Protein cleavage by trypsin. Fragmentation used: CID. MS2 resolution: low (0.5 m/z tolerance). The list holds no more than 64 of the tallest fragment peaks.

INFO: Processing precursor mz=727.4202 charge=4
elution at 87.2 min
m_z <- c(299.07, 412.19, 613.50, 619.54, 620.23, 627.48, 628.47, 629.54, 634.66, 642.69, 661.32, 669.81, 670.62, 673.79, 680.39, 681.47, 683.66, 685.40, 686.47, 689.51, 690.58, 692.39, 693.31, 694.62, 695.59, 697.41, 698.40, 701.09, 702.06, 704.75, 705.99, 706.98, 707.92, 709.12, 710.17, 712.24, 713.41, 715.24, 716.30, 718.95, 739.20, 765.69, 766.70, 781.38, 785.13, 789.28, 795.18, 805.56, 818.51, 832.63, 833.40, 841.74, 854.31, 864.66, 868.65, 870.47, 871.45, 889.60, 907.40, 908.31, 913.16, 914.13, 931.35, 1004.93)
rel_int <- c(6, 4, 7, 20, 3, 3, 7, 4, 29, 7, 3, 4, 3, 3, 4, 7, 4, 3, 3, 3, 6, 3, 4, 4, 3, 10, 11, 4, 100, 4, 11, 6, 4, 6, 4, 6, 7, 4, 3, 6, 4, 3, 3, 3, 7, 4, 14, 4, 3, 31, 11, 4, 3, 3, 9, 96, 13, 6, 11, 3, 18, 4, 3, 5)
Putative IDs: no confident match
Neutral mass: 2905.652 Da